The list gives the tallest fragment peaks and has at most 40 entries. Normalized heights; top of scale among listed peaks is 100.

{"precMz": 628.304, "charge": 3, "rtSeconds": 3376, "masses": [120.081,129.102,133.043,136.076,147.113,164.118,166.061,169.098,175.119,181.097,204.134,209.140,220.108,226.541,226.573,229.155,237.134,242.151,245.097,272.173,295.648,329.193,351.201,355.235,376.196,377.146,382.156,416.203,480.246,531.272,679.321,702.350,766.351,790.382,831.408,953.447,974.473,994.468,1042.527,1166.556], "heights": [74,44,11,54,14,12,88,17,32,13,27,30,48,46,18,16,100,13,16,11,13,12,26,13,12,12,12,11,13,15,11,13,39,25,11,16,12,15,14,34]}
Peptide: VHPM(+15.99)HVGGVYYFEFGK
Confidence: very strong, 99%
Chemical formula: C90H123N21O22S; Monoisotopic mass: 1881.8872 Da; Matched intensity: 54%; Bond coverage: 9 of 15; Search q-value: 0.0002; Source protein: UPF0173 metal-dependent hydrolase CBS1_01450 (CBS1_01450, A0ABX5QQ28); Species: Fervidobacterium changbaicum; Measured neutral mass: 1881.890 Da; Residues whose order the peaks leave open: V1-H2, P3-V6, Y11-F12
Fragment assignments: [(237.134, "b2"), (120.081, "Imm-F"), (136.076, "Imm-Y"), (129.102, "y1-H2O"), (766.351, "y13-H2O(2+)"), (1166.556, "y10"), (209.140, "a2"), (204.134, "y2"), (351.201, "y3"), (790.382, "y6"), (953.447, "y7"), (245.097, "int(PM(+15.99))"), (147.113, "y1"), (480.246, "y4"), (382.156, "int(HPM(+15.99))"), (831.408, "b8"), (416.203, "b8(2+)")]

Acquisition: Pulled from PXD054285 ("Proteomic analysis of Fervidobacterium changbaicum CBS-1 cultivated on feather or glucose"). Sampled organism(s): Fervidobacterium changbaicum. Comparative shotgun proteomics of the thermophilic bacterium Fervidobacterium changbaicum CBS-1 grown anaerobically on chicken feather or glucose as sole carbon source. Cellular proteome and exoproteome were analysed to find enzymes involved in feather keratin degradation. Conditions of this sample: strain: CBS-1; genome: CP026721. The digestion used trypsin. MS/MS acquired on Orbitrap Exploris 480.